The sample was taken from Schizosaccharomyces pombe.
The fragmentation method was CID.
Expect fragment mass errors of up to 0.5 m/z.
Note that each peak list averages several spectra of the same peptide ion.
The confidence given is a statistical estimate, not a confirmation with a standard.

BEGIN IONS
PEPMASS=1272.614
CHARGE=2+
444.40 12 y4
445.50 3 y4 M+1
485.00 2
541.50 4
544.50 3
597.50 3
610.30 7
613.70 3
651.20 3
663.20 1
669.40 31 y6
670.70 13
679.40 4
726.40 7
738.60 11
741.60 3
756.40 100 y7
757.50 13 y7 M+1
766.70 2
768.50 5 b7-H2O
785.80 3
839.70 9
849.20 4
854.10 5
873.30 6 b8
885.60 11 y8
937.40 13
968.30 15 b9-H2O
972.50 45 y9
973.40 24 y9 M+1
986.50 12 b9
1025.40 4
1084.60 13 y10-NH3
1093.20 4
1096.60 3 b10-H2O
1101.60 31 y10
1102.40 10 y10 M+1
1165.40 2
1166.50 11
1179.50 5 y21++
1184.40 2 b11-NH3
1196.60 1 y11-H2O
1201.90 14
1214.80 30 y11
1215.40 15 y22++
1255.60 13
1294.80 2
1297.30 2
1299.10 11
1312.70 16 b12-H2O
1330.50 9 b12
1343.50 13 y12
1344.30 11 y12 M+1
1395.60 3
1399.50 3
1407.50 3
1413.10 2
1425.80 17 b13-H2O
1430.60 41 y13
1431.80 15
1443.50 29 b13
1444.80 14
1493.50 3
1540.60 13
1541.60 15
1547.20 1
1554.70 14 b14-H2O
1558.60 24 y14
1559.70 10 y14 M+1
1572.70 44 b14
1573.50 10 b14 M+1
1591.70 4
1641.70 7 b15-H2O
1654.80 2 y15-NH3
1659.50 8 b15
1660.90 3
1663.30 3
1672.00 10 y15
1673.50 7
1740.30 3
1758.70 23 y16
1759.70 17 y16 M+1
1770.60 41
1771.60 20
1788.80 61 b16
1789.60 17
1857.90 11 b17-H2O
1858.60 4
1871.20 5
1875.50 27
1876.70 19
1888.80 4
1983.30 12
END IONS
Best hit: DADLELESLQSEIESESPQPVTK (very strong, 99%)
Modifications: none; Chemical formula: C107H174N26O45; Share of listed intensity explained: 65%; Bond coverage: 14 of 22; From protein: Uncharacterized ABC transporter ATP-binding protein C825.01 (SPCC825.01, Q9USH9); Species: Schizosaccharomyces pombe; Stretches of unproven order: D3-E7, P18-Q19, P20-K23